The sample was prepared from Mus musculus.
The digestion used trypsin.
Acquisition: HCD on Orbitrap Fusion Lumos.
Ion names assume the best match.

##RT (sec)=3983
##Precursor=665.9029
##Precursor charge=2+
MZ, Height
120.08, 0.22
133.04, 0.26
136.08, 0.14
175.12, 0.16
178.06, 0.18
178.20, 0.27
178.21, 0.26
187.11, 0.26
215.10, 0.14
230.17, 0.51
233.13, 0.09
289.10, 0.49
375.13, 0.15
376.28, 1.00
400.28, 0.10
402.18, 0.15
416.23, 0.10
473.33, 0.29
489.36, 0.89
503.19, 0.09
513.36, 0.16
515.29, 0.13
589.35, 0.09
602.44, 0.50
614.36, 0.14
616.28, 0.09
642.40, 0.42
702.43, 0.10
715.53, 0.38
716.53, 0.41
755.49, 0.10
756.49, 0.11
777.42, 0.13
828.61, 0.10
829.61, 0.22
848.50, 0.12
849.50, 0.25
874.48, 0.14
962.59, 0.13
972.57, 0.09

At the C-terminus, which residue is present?
Lysine [K].

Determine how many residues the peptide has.
It has 9 residues.

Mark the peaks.
376.28 y1 +K(tmt)
489.36 y2 +L
602.44 y3 +I
715.53 y4 +L
828.61 y5 +L
215.10 b2 +DV
375.13 b3 +C(cam)
503.19 b4 +Q
616.28 b5 +L
187.11 a2
402.18 int(C(cam)QL)
133.04 immonium C(cam)
230.17 cleaved tag

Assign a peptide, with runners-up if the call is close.
1. DVC(cam)QLLILK(tmt) (99%)

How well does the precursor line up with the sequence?
Referenced to the computed m/z of 665.9019, the error is +1.5 ppm.